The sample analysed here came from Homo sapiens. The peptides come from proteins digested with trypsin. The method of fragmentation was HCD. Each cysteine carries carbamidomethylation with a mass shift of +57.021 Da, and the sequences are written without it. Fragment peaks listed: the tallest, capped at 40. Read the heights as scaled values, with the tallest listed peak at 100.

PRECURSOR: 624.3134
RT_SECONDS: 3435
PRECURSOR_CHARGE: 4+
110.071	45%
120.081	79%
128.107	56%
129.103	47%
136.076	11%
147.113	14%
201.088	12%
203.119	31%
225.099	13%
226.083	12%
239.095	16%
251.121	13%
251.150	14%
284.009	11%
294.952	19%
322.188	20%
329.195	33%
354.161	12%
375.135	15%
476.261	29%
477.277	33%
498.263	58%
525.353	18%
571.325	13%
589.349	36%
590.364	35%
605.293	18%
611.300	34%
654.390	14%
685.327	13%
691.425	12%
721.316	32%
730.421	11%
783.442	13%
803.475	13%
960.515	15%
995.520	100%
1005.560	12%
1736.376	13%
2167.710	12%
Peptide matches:
- [Acetyl]-ILAHLTGTEFMQDPDEEHLKK (confidence 90%)
Modified residues: acetylation on the N-terminus
Theoretical neutral mass: 2493.2210 Da
Neutral mass: 2493.224 Da
Residues whose order the peaks leave open: I1-H4, G7-F10, M11-D13, P14-D15, H18-K20
Annotated peaks:
immonium H 110.07
immonium F 120.08
a1 128.11
y1-H2O 129.10
y1 147.11
internal-HL 251.15
internal-LAH 322.19
internal-MQD 375.14
b4 477.28
y8++ 498.26
y4 525.35
b5 590.36
y10-NH3++ 611.30
y5 654.39
y11++ 685.33
b6 691.43
internal-PDEEHL 721.32
b7-H2O 730.42
y6 783.44
b9-H2O 960.52
y8 995.52